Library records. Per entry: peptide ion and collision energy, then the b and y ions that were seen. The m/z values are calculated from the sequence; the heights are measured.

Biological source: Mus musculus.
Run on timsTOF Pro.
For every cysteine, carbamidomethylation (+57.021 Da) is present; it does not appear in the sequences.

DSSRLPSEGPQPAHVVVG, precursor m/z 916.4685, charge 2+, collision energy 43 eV
929.432[999] "b9",872.411[966] "b8",559.283[816] "b5",1089.569[716] "y11",903.505[633] "y9",678.393[516] "y7",
510.303[350] "y5"

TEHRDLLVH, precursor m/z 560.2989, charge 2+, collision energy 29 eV
368.229[999] "y3",964.521[855] "b8",752.369[710] "b6",889.500[688] "y7",865.453[644] "b7",524.258[466] "b4",
639.284[366] "b5",481.313[233] "y4"

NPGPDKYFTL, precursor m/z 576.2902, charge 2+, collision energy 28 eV
883.456[999] "y7",940.477[639] "y8",919.431[561] "b8",786.403[389] "y6",772.362[347] "b7",1020.479[305] "b9",
481.204[287] "b5",380.218[248] "y3",366.177[224] "b4",671.376[167] "y5",609.299[159] "b6",1037.530[149] "y9",
543.281[117] "y4"

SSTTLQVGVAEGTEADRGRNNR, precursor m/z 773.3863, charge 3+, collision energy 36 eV
774.399[999] "b8",386.718[604] "y6++",971.496[471] "y18++",1072.544[438] "y20++",914.954[423] "y17++",616.327[376] "y5",
377.167[361] "b4",1073.547[352] "b11",618.309[338] "b6",1022.020[309] "y19++",687.827[304] "y12++",850.925[300] "y16++",
958.493[285] "y8",772.880[281] "y14++",801.391[281] "y15++",723.346[266] "y13++",851.916[266] "b17++",490.251[233] "b5",
717.378[233] "b7",772.428[195] "y6",944.505[133] "b10",873.468[57] "b9"

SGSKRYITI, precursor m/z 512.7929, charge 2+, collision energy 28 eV
679.352[999] "b6",937.547[753] "y8",792.436[715] "b7",516.289[684] "b5",360.188[492] "b4",665.398[430] "y5",
880.525[330] "y7",509.297[177] "y4",893.484[146] "b8",793.493[115] "y6"

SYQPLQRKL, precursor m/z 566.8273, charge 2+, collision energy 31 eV
754.493[999] "y6",379.161[281] "b3",717.357[234] "b6",882.552[234] "y7",476.214[231] "b4",873.458[214] "b7",
416.298[191] "y3",544.357[180] "y4",657.441[146] "y5",589.298[25] "b5"

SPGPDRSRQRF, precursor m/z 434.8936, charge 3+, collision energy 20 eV
559.794[999] "y9++",425.244[539] "y6++",531.284[481] "y8++",608.321[445] "y10++",569.297[423] "b10++",454.193[401] "b5",
303.677[365] "y4++",450.246[146] "y3",482.757[146] "y7++",693.379[66] "y5"

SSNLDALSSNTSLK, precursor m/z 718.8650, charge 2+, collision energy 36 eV
701.346[999] "b7",736.384[796] "y7",920.505[778] "y9",649.352[752] "y6",402.198[637] "b4",588.262[592] "b6",
562.320[477] "y5",448.277[407] "y4",1035.532[398] "y10",849.468[389] "y8",788.378[177] "b8",517.225[97] "b5"

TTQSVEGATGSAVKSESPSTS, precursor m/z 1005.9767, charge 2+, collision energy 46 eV
517.262[999] "b5",478.214[844] "y5",391.182[745] "y4",694.289[672] "y7",875.411[563] "b9",921.452[481] "y9",
1079.521[472] "y11",646.304[463] "b6",1019.464[436] "b11",774.363[409] "b8",703.326[400] "b7",822.384[400] "y8",
992.490[381] "y10",418.193[345] "b4",932.432[164] "b10",1090.501[82] "b12"

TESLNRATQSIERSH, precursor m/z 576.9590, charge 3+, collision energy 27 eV
749.890[999] "y13++",544.770[608] "b10++",431.214[551] "b4",399.210[443] "y3",592.810[386] "y10++",318.130[376] "b3",
856.427[335] "y7",437.225[314] "b8++",787.400[309] "b14++",814.411[278] "y14++",649.832[273] "y11++",528.253[227] "y4",
772.395[227] "b7",873.442[221] "b8",706.374[216] "y12++",1028.512[206] "y9",641.337[180] "y5",1001.501[180] "b9",
957.475[144] "y8",728.369[118] "y6",479.241[46] "y8++"

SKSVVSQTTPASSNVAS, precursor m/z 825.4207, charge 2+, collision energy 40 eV
501.303[999] "b5",833.400[959] "y9",732.352[786] "y8",716.394[746] "b7",588.335[666] "b6",817.441[293] "b8",
918.489[293] "b9"

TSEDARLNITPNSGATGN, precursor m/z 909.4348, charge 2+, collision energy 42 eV
433.157[999] "b4",717.316[984] "y8",818.364[865] "y9",1000.506[656] "b9",1101.553[581] "b10",660.295[477] "b6",
773.379[432] "b7",506.221[298] "y6",887.422[283] "b8"

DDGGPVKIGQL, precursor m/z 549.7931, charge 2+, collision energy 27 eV
754.482[999] "y7",967.484[648] "b10",558.361[493] "y5",345.104[447] "b4",811.504[424] "y8",782.404[415] "b8",
657.429[406] "y6",868.525[365] "y9",669.320[333] "b7",541.225[292] "b6",983.552[260] "y10",839.426[237] "b9",
430.266[205] "y4",317.182[182] "y3",442.157[160] "b5"